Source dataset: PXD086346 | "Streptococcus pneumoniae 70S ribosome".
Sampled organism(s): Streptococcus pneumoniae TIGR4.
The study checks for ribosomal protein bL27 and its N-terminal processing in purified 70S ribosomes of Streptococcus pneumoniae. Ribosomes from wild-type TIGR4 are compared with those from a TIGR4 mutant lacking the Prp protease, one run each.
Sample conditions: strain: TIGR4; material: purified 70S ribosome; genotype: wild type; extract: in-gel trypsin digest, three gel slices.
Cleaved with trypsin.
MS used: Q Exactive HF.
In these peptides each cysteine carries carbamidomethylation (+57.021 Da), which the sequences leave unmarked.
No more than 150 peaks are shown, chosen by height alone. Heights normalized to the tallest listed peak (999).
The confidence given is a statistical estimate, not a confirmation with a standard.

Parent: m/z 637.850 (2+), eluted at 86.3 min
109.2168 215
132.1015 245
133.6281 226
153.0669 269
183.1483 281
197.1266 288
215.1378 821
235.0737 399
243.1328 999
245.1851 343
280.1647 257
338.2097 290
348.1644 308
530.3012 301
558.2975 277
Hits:
* ELIETPISM[+15.9949]LI (0.90)
Modified residues: oxidation on M9 | Molecular formula: C57H99N11O19S | Intensity explained: 61% | Backbone bonds with an ion: 3 of 10 | Source protein: Acetoin dehydrogenase complex, E2 component, dihydrolipoamide acetyltransferase (SP_1162, A0A0H2UQ85) | Residues the ladder does not order: E1-L2, I3-M9
Matched peaks: y1 at 132.1015, a2 at 215.1378, int. SM[+15.9949] at 235.0737, b2 at 243.1328, y2 at 245.1851, b3-H2O at 338.2097, int. PISM[+15.9949]L at 558.2975